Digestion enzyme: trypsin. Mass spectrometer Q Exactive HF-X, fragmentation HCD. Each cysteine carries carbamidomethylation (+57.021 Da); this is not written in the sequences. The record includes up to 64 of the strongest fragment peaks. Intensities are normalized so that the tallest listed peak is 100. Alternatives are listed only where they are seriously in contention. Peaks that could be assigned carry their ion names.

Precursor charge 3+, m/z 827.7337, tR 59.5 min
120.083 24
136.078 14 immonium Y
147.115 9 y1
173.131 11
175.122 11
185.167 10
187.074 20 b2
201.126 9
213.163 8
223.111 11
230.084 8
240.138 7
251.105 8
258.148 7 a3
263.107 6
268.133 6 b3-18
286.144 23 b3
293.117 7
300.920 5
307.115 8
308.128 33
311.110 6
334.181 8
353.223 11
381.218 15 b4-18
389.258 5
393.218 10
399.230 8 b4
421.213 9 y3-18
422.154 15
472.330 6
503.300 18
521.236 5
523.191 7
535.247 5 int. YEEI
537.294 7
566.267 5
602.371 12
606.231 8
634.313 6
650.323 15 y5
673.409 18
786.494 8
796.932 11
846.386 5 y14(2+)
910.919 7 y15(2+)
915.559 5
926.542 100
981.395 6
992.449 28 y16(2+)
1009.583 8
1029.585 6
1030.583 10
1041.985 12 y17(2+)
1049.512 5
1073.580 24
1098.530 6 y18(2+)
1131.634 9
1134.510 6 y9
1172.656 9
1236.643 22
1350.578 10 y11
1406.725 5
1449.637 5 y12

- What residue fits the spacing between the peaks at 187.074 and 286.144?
  The spacing of 99.070 matches valine (V), whose residue mass is 99.068.

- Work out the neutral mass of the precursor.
  The neutral mass is 2480.179 Da, from (m/z − 1.00728) × 3.

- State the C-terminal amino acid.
  Lysine [K].

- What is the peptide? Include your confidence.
  1. EGVLVYEEIVSEMSHEPNYEK (very strong, 99%)

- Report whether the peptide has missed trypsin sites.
  The peptide contains none.

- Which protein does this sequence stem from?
  Thiol peroxidase (tpx, A0AAW8R965, Carnobacterium divergens), residues 134 to 154 (other genes whose proteins hold it: 1).